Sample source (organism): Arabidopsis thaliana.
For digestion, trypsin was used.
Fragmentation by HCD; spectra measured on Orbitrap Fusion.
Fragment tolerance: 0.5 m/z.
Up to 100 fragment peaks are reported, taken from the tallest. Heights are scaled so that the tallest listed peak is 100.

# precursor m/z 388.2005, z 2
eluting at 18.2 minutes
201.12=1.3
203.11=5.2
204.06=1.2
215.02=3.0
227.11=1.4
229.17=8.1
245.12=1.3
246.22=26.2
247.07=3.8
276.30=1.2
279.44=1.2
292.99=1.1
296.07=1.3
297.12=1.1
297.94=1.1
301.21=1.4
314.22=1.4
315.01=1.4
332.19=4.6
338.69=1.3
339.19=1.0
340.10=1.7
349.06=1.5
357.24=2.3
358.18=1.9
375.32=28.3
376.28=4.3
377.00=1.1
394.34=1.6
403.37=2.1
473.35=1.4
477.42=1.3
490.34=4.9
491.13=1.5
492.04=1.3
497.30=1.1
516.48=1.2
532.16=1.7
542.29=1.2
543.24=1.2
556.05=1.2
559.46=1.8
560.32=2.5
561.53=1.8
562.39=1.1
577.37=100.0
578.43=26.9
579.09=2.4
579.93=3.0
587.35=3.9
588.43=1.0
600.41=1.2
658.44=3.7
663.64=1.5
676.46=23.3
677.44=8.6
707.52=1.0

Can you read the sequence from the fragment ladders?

With a charge of 2+, the precursor at m/z 388.2005 amounts to 774.386 Da as a neutral molecule.

In the y series, reading runs from the C-terminus and begins at water plus a proton (19.018):
y2 246.22: +227.20 = a mass that would fit A + R, or K/Q + V, or L/I + N
y3 375.32: +129.10 = E
y4 490.34: +115.02 = D
y5 577.37: +87.03 = S
y6 676.46: +99.09 = V
Between the last y ion and the whole peptide (MH+): 98.93 = V

That gives VVSDE[227.20 Da]; these steps do not settle the rest.

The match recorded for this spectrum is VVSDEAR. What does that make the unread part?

Gap 227.20 -> AR (227.138)
Its calculated mass is 774.387 Da, and the precursor gives 774.386.

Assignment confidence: confident, 99%
Peak assignments: 577.37 (y5), 375.32 (y3), 578.43 (y5 isotope), 246.22 (y2), 676.46 (y6), 677.44 (y6 isotope), 229.17 (y2-NH3), 490.34 (y4), 376.28 (y3 isotope), 658.44 (y6-H2O), 560.32 (y5-NH3), 357.24 (y3-H2O)